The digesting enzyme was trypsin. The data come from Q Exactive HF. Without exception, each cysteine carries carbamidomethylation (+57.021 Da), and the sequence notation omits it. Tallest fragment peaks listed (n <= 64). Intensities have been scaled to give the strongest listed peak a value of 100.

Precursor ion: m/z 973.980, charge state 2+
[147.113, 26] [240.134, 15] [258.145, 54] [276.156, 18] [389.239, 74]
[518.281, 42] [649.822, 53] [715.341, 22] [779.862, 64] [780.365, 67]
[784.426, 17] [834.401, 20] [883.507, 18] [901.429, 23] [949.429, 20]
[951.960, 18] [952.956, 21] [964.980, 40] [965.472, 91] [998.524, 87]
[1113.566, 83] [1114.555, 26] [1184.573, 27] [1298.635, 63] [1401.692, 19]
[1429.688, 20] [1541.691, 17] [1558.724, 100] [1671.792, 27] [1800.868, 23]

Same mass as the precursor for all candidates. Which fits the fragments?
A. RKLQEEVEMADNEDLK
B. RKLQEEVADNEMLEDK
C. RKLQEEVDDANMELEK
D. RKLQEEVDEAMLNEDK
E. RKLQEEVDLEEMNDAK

Answer: C, RKLQEEVDDANMELEK. Compare the matched b and y ions: 4 for A, 4 for B, 19 for C, 6 for D and 6 for E.

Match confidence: 0.99
Assignments: 147.113 is y1, 258.145 is y2-H2O, 276.156 is y2, 389.239 is y3, 518.281 is y4, 649.822 is b11++, 715.341 is b12++, 779.862 is b13++, 780.365 is b13++ M+1, 784.426 is b6, 834.401 is y7, 883.507 is b7, 949.429 is y8, 964.980 is parent-H2O++, 965.472 is parent-NH3++, 998.524 is b8, 1113.566 is b9, 1184.573 is b10, 1298.635 is b11, 1429.688 is b12, 1541.691 is b13-NH3, 1558.724 is b13, 1671.792 is b14, 1800.868 is b15